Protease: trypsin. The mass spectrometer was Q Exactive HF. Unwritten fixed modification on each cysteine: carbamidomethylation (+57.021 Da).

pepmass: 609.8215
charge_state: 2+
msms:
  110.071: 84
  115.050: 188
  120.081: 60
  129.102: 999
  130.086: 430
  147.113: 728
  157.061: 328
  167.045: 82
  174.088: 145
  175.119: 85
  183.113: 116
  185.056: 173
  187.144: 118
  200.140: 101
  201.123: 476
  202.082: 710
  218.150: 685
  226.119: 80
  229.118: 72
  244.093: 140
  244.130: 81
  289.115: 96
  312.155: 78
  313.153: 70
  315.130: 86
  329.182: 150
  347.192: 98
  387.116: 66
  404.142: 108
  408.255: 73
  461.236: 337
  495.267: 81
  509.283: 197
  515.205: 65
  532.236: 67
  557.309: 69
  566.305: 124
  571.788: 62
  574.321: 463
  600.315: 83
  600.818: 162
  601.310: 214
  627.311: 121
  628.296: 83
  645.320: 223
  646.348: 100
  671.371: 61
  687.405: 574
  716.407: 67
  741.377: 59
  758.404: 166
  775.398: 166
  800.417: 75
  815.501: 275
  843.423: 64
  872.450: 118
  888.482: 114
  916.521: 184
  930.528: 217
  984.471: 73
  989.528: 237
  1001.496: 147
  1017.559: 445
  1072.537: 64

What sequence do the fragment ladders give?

At charge 2+, a precursor m/z of 609.8215 gives a neutral mass of 1217.628 Da.

y series (read from the C-terminus; start 19.018, water plus a proton):
y1 147.113: +128.095 = K
y2 218.150: +71.037 = A
y3 347.192: +129.042 = E
y4 461.236: +114.044 = N
y5 574.321: +113.085 = L/I
y6 687.405: +113.084 = L/I
y7 815.501: +128.096 = K
y8 930.528: +115.027 = D
y9 1017.559: +87.031 = S
What remains between the final y ion and the whole peptide (MH+)? 201.08 = maybe N + S; order not shown

b series, N-terminal end first, starting from the mass of a proton (1.007):
b2 202.082: +201.075 = maybe N + S; order not shown
b3 289.115: +87.033 = S
b4 404.142: +115.027 = D
b5 532.236: +128.094 = K
b6 645.320: +113.084 = L/I
b7 758.404: +113.084 = L/I
b8 872.450: +114.046 = N
b9 1001.496: +129.046 = E
b10 1072.537: +71.041 = A
Remaining mass between the last b ion and MH+ - H2O: 128.09 = K

That gives [gap 201.075]SDKLLNEAK; these steps do not settle the rest. Leu and Ile weigh the same, so both are written L.

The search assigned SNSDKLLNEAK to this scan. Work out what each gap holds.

SN weighs 201.075, for the gap of 201.075.
The whole peptide comes to 1217.625 Da, against 1217.628 measured.

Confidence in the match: 99%
Peak assignments: y1+ at 147.113, y2+ at 218.150, y3+ at 347.192, y4+ at 461.236, y5+ at 574.321, y6+ at 687.405, y7+ at 815.501, y7++ at 408.255, y8+ at 930.528, y9+ at 1017.559, y9++ at 509.283, y10++ at 566.305, b2+ at 202.082, b3+ at 289.115, b4+ at 404.142, b5+ at 532.236, b6+ at 645.320, b7+ at 758.404, b8+ at 872.450, b9+ at 1001.496, b10+ at 1072.537, y1-H2O+ at 129.102, y1-NH3+ at 130.086, y2-H2O+ at 200.140, y2-NH3+ at 201.123, y3-H2O+ at 329.182, b2-NH3+ at 185.056, b4-NH3+ at 387.116, b5-NH3+ at 515.205, b6-H2O+ at 627.311, b6-NH3+ at 628.296, b7-NH3+ at 741.377, b9-NH3+ at 984.471, a2+ at 174.088, prec-H2O++ at 600.818, prec-NH3++ at 601.310, int. NE at 244.093, int. DK at 244.130, int. NEA at 315.130